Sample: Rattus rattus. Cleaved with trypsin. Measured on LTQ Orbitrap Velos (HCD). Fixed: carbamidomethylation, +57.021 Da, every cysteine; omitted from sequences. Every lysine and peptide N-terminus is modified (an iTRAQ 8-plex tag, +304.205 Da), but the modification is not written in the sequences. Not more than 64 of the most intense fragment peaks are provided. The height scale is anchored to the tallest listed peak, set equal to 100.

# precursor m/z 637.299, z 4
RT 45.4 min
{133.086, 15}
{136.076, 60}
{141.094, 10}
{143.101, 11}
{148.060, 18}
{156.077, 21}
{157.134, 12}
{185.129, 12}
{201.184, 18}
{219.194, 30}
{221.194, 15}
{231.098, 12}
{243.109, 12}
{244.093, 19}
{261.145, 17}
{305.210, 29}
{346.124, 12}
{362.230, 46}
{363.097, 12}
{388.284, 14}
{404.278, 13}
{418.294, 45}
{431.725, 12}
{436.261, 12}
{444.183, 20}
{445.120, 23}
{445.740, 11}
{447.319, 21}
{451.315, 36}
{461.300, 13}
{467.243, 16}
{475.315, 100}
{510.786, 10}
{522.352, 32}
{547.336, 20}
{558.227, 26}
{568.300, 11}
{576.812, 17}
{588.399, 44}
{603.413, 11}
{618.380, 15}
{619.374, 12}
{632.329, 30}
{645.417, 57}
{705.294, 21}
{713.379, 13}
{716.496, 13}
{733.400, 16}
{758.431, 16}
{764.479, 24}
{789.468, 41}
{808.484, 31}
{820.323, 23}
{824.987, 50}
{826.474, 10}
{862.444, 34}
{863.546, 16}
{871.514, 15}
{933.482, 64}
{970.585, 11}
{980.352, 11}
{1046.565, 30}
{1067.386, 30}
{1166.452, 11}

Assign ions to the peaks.
- y1 +H, 156.08
- y2 +S, 243.11
- y4 +SN, 444.18
- y5 +N, 558.23
- y6 +F, 705.29
- y7 +D, 820.32
- y8 +C, 980.35
- y9 +S, 1067.39
- y10 +V, 1166.45
- b1 +G, 362.23
- b2 +I, 475.32
- b3 +L, 588.40
- b4 +G, 645.42
- b5 +Y, 808.48
- a2, 447.32
- int. TED, 346.12
- int. SCD, 363.10
- Y immonium, 136.08
- cleaved tag, 305.21

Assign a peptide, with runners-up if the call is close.
GILGYTEDQVVSCDFNSNSH
How sure: secure

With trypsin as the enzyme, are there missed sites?
Missed cleavages: none.